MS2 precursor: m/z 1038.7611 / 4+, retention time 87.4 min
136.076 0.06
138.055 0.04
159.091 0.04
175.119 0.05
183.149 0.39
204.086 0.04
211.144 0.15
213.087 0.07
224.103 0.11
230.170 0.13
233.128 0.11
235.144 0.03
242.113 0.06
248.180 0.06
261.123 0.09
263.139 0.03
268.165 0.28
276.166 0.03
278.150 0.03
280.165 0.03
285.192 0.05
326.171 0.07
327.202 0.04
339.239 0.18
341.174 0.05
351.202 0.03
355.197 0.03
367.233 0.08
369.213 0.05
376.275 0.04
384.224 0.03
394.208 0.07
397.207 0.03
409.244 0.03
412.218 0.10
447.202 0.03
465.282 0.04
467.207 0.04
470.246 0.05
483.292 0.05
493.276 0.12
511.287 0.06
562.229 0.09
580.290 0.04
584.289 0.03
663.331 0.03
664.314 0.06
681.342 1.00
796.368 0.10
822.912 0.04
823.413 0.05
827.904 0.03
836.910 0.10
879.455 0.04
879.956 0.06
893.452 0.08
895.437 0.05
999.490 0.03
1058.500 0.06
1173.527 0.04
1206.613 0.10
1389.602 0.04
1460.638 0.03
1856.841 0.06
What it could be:
  GSPIGVPYWDWTK[+229.1629]PMTHLPDLAASEDYVDPNGHTR | highly likely, 90%
Error: +2.5 ppm | Backbone bonds with an ion: 16 of 34 | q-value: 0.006 | Residues whose order the peaks leave open: G1-P3, P7-L18, P19-A22, S24-E25, G32-H33
Identified fragments: y1 = 175.12 | y2 = 276.17 | y4 = 470.25 | y5 = 584.29 | y6 = 681.34 | y6++ = 341.17 | y7 = 796.37 | y8 = 895.44 | y9 = 1058.50 | y10 = 1173.53 | y12 = 1389.60 | y13 = 1460.64 | y17 = 1856.84 | b3 = 242.11 | b4 = 355.20 | b5 = 412.22 | b6 = 511.29 | y6-H2O = 663.33 | y6-NH3 = 664.31 | b3-H2O = 224.10 | b5-H2O = 394.21 | b6-H2O = 493.28 | a4 = 327.20 | a5 = 384.22 | a6 = 483.29 | internal PI-CO = 183.15 | internal PI = 211.14 | internal PD = 213.09 | internal PY-CO = 233.13 | internal YV-CO = 235.14 | internal PY = 261.12 | internal YV = 263.14 | internal PIG = 268.17 | internal LPD = 326.17 | internal PIGV = 367.23 | internal PDLA = 397.21 | internal PYW = 447.20 | internal PMTH = 467.21 | internal PYWD = 562.23 | internal PMTHL = 580.29 | imm. Y = 136.08 | imm. W = 159.09 | tag ion = 230.17

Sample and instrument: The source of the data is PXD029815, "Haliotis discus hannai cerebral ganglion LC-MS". Species of origin: Haliotis discus hannai. The proteins underwent trypsin digestion. Note that the data were acquired on LTQ FT with HCD fragmentation.